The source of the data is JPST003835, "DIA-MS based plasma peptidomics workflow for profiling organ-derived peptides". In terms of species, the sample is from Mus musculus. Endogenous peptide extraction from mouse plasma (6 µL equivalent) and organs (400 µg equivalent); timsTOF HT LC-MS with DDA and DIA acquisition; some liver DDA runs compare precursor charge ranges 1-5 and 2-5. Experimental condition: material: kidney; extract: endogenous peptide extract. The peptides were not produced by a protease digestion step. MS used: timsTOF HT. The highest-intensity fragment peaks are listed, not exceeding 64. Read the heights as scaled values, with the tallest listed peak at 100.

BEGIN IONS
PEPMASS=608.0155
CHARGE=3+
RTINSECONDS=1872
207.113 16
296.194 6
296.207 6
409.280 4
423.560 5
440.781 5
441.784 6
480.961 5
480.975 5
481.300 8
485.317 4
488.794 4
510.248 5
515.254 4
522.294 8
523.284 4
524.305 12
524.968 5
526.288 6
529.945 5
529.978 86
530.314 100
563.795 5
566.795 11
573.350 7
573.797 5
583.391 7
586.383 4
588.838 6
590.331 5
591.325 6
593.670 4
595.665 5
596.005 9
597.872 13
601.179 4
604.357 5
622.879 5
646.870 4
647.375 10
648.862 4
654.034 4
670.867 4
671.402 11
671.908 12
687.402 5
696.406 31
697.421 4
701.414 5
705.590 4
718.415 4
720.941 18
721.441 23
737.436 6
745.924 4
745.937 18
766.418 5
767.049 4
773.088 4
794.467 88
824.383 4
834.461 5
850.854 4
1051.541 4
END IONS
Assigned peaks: [(522.294, "y(4)"), (1051.541, "y(8)"), (526.288, "y(8)++"), (590.331, "y(9)++ +K"), (646.870, "y(10)++ +I"), (696.406, "y(11)++ +V"), (745.937, "y(12)++ +V"), (794.467, "y(13)++ +P"), (529.978, "y(13)+++"), (687.402, "y(11)-H2O++"), (737.436, "y(12)-NH3++"), (207.113, "a(2)"), (409.280, "internal-PVVI"), (530.314, "y(13)+++ iso1")]
Call: SFPVVIKNKTWKFVE
Assignment confidence: very high
Modified residues: none
Formula: C89H136N20O21
Calculated mass: 1821.0189 Da
Matched intensity: 55%
Taxon: Mus musculus